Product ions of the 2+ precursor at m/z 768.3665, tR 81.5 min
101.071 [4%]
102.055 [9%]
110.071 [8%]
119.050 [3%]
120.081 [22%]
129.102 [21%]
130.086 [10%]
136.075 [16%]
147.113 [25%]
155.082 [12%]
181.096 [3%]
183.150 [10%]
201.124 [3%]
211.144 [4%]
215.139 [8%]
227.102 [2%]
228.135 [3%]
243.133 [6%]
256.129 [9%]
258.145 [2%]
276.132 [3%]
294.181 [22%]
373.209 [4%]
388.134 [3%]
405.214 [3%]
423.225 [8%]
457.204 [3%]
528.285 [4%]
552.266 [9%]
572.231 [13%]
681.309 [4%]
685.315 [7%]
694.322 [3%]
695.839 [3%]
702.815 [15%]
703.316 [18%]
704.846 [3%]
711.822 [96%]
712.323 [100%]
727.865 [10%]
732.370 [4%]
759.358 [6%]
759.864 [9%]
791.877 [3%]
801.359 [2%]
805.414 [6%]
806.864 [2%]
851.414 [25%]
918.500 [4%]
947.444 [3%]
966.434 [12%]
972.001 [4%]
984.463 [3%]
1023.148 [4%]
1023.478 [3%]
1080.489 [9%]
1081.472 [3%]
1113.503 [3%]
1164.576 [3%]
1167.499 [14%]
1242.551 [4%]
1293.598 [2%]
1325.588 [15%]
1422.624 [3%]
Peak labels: {"y13 2+ isotope": 712.323, "y13 2+": 711.822, "y1": 147.113, "y7": 851.414, "F immonium": 120.081, "y2": 294.181, "y1-H2O": 129.102, "y13-NH3 2+": 703.316, "y12": 1325.588, "y13-H2O 2+": 702.815, "PGTSNN[Deamidated] internal": 572.231, "y8": 966.434, "PG internal": 155.082, "a2": 183.150, "y1-NH3": 130.086, "y4": 552.266, "PGT internal": 256.129, "precursor-H2O 2+ isotope": 759.864, "E immonium": 102.055, "y9": 1080.489, "LE-CO internal": 215.139, "y3": 423.225, "b7": 685.315, "precursor-H2O 2+": 759.358, "LE internal": 243.133, "b2": 211.144, "y5": 681.309, "b12": 1242.551, "y13": 1422.624, "y3-H2O": 405.214, "PGTSN internal": 457.204, "b10": 984.463, "b11": 1113.503, "EEE internal": 388.134}
Best candidate: IPGTSNN[Deamidated]GLEEEFK (99%)
Modified residues: deamidation on N7; Chemical formula: C66H102N16O26; Monoisotopic mass: 1534.7151 Da; Matched intensity: 80%; Bonds covered: 10 of 13; Species: Homo sapiens; Observed mass: 1534.718 Da; Order taken from the database: G3-S5, G8-L9

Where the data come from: Taxon: Homo sapiens. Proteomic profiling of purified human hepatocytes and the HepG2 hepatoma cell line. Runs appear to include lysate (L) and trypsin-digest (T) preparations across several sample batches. Proteolysis: trypsin. These are HCD spectra.